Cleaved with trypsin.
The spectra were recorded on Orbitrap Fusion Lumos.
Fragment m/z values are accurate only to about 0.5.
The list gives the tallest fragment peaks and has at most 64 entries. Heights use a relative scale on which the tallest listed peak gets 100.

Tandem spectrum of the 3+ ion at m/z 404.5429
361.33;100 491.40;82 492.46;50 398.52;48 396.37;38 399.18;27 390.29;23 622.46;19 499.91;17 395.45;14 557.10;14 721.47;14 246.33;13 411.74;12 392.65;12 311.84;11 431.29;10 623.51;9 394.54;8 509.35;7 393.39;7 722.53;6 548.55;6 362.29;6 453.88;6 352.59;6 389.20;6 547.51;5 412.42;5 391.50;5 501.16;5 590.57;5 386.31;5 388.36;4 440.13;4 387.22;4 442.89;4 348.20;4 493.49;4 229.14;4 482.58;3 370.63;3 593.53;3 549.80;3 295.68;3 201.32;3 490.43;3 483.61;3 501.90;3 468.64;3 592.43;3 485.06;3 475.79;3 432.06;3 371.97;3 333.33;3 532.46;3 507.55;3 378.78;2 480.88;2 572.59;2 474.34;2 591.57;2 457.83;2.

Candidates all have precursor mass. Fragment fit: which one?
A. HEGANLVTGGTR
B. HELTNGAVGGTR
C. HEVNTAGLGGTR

Best fit: A

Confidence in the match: confident, 99%
Matched peaks: 246.33 is y(5)^2 or b(5)-H2O^2, 311.84 is b(6)^2, 333.33 is y(3), 361.33 is b(7)^2, 390.29 is y(4), 398.52 is p-H2O^3, 411.74 is b(8)^2, 431.29 is b(9)-H2O^2, 491.40 is y(5), 509.35 is b(5), 622.46 is b(6), 623.51 is b(6) isotope, 721.47 is b(7), 722.53 is b(7) isotope